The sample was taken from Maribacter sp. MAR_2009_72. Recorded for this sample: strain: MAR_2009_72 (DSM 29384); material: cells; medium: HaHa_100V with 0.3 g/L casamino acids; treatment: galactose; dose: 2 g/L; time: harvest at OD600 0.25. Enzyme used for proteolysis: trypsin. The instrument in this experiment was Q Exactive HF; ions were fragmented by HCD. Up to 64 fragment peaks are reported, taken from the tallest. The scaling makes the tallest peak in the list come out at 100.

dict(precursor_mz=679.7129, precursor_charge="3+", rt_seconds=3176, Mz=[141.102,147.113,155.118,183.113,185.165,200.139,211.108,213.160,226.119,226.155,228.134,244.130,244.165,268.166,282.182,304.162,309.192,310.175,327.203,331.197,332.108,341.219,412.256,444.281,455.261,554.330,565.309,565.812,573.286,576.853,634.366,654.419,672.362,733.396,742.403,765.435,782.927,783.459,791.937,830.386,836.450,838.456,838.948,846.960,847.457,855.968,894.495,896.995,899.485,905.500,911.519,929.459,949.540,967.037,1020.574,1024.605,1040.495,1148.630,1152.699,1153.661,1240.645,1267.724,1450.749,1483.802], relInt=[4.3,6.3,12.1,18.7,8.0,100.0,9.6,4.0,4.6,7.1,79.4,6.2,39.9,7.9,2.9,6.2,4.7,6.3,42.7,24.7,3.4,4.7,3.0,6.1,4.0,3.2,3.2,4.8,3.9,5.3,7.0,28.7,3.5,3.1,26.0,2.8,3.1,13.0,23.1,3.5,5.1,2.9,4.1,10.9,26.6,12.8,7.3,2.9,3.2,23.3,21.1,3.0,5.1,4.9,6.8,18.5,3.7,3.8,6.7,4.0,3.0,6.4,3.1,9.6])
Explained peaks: 147.11 [y1]; 244.17 [y2]; 341.22 [y3]; 455.26 [y4]; 228.13 [y4²⁺]; 200.14 [b2]; 791.94 [b14²⁺]; 226.16 [y2-H2O]; 183.11 [b2-NH3]; 782.93 [b14-H2O²⁺]
Possible sequences:
* KAIEEETLITNNLLNPPK - 45%
* FKRPIVSTSANISGHPTPK - 10%
Different peptides fit this precursor.
Neutral mass: 2036.117 Da